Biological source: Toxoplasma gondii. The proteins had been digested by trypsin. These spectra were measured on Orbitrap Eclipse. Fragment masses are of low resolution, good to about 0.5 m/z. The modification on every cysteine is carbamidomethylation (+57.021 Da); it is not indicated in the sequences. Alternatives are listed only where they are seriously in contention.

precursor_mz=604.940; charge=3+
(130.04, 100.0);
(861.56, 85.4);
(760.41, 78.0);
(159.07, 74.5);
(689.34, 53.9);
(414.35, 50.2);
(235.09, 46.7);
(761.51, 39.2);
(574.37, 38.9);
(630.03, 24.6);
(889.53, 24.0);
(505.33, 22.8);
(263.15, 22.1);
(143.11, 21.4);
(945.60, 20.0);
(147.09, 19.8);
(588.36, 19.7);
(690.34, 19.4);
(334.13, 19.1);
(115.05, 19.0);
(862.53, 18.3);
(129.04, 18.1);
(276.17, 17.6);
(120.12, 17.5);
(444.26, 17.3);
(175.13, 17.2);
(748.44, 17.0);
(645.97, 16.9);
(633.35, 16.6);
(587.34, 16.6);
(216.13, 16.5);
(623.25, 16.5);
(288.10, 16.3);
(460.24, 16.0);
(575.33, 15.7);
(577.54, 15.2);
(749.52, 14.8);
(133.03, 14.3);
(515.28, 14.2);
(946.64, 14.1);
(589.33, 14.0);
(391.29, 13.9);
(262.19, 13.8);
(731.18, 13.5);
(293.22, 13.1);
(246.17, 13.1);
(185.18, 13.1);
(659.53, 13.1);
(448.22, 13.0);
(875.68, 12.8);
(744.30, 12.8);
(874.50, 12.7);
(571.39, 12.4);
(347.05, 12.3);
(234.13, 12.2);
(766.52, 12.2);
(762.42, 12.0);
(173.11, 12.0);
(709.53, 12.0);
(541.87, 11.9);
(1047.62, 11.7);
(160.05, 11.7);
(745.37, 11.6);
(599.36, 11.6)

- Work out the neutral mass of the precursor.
  From (m/z − 1.00728) × 3 we get 1811.798 Da.

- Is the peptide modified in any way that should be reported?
  No modifications to list.

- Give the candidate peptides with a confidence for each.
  {"AATNFTCWTADCPAVK": 0.99}

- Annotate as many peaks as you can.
  861.56 → y8
760.41 → y7
159.07 → imm. W
689.34 → y6
414.35 → y4
761.51 → y7 M+1
574.37 → y5
505.33 → b5
143.11 → b2
147.09 → y1
588.36 → b6-H2O
690.34 → y6 M+1
862.53 → y8 M+1
120.12 → imm. F
216.13 → a3
575.33 → y5 M+1
246.17 → y2
1047.62 → y9